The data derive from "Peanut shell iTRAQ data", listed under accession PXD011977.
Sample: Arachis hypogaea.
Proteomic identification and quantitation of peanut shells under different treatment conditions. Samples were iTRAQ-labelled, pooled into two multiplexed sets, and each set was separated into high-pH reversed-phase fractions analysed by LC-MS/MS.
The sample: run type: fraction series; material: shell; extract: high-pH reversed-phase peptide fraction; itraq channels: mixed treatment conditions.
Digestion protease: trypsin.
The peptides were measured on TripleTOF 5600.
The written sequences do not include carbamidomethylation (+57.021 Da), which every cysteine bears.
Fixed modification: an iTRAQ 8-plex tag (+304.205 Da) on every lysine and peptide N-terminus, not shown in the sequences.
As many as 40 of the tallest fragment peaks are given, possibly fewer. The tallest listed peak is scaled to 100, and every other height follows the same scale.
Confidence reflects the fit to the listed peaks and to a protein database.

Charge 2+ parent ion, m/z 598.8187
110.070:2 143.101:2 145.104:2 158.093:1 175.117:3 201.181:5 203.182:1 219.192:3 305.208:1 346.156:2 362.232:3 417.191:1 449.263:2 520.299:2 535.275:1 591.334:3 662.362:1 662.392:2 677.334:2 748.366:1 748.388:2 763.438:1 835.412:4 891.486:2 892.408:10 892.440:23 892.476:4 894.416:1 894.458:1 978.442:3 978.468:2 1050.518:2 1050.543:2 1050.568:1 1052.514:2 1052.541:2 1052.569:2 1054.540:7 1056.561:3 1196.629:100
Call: GSAAATAGMR 0.90
Modified residues: only the fixed ones
Formula: C41[13C]7H85N16[15N]O16S
Precursor mass error: -4.8 ppm
Bond coverage: 8 of 9
Protein: MLO-like protein (MLO, A0A444Y7V0)
Position in protein: 552-561
Neutral mass: 1195.623 Da
Stretches of unproven order: A7-G8
Peaks accounted for: 1196.63 is precursor, 835.41 is y9, 175.12 is y1, 362.23 is b1, 591.33 is b4, 677.33 is y7, 346.16 is y3-NH3, 891.49 is b8, 449.26 is b2, 748.39 is y8, 520.30 is b3, 763.44 is b6, 158.09 is y1-NH3, 305.21 is cleaved tag, 417.19 is y4-NH3, 535.28 is y5